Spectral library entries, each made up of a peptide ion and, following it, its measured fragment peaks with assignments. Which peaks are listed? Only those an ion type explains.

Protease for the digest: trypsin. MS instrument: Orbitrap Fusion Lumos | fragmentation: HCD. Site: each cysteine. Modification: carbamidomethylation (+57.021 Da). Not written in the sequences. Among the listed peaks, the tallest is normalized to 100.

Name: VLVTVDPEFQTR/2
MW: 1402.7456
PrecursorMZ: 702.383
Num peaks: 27
120.081 4 imm F
173.129 7 internal-VT-CO
175.119 4 y1+
183.112 3 internal-VT-H2O
185.166 33 a2+
201.125 12 internal-VT
213.160 58 b2+
296.197 5 internal-LVT-H2O
312.229 12 b3+
314.209 5 internal-LVT
316.152 5 internal-TVD
389.201 6 y6++
395.265 17 b4-H2O+
413.277 13 b4+
415.221 7 internal-VTVD
446.711 3 y7++
494.334 5 b5-H2O+
512.344 2 b5+
551.295 4 y4+
627.370 3 b6+
644.332 2 y11-NH3++
693.381 2 parent-H2O++
777.392 100 y6+
892.419 62 y7+
991.490 35 y8+
1092.537 68 y9+
1191.604 31 y10+
Probability correct: 99%

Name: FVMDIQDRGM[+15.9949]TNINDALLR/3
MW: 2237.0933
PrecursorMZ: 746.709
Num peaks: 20
120.081 18 imm F
219.150 54 a2+
247.145 27 b2+
472.327 4 y4+
493.216 5 b4+
695.371 3 y12++
701.396 9 y6+
752.880 6 y13++
784.916 4 y14-CH4SO++
816.916 21 y14++
873.453 13 y15++
898.970 8 y16-CH4SO++
922.458 3 y16-NH3++
930.966 34 y16++
964.492 27 y17-CH4SO++
987.489 4 b8-H2O+
987.980 9 y17-NH3++
996.486 100 y17++
1046.016 5 y18++
1046.526 8 y18++ 13C
Probability correct: 99%

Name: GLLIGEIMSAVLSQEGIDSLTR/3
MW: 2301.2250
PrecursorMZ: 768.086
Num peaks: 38
143.118 14 a2+
171.113 17 b2+
175.120 7 y1+
216.099 16 internal-SQ
258.143 5 internal-SAV
276.166 10 y2+
284.198 68 b3+
300.156 11 internal-IGE
345.144 4 internal-SQE
389.189 4 internal-MSAV
389.253 7 y3+
397.283 8 b4+
476.285 29 y4+
500.760 10 y9-H2O++
583.346 10 b6+
591.313 41 y5+
696.435 9 b7+
704.400 16 y6+
761.417 100 y7+
827.469 4 b8+
872.452 8 y8-H2O+
890.460 67 y8+
914.508 8 b9+
967.522 9 b10-H2O+
985.538 12 b10+
1001.501 19 y9-NH3+
1018.526 31 y9+
1066.611 6 b11-H2O+
1084.611 13 b11+
1087.545 8 y10-H2O+
1088.534 10 y10-NH3+
1105.549 73 y10+
1200.635 5 y11-H2O+
1218.635 35 y11+
1317.695 12 y12+
1388.749 6 y13+
1475.767 9 y14+
1476.782 10 y14+ 13C
Probability correct: 99%

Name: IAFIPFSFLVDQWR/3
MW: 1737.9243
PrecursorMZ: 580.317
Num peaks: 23
120.081 38 imm F
157.134 6 a2+
158.093 4 y1-NH3+
175.119 7 y1+
185.128 11 b2+
245.128 8 y3++
314.149 7 internal-PFS-H2O
332.159 7 internal-PFS
332.198 19 b3+
361.198 8 y2+
417.288 7 a4+
445.282 16 b4+
489.255 24 y3+
592.318 7 internal-PFSFL
604.285 58 y4+
647.833 8 y10++
703.355 100 y5+
758.424 7 b7-H2O+
816.440 39 y6+
923.506 13 b8+
963.508 15 y7+
1050.530 22 y8+
1294.661 6 y10+
Probability correct: 99%

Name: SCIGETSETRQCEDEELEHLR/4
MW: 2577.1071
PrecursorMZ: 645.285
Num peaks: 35
159.076 10 internal-GE-CO
171.113 7 internal-IG
175.119 6 y1+
187.072 16 internal-GE
213.135 5 y3++
220.075 16 a2+
248.071 100 b2+
288.120 4 internal-GET
300.156 6 internal-IGE
361.155 7 b3+
425.266 13 y3+
463.240 6 y7++
554.309 23 y4+
623.531 5 y20++++
667.390 17 y5+
677.973 32 y16+++
720.996 11 y17+++
739.996 88 y18+++
777.691 41 y19+++
796.436 12 y6+
807.373 5 y12++
807.873 5 y12++ 13C
857.901 18 y13++
907.464 5 y7-H2O+
922.423 18 y14++
925.479 13 y7+
957.429 7 y15-NH3++
965.935 42 y15++
1007.454 9 y16-H2O++
1016.459 71 y16++
1040.494 13 y8+
1080.983 10 y17++
1100.499 6 y18-H2O++
1109.493 51 y18++
1169.542 5 y9+
Probability correct: 99%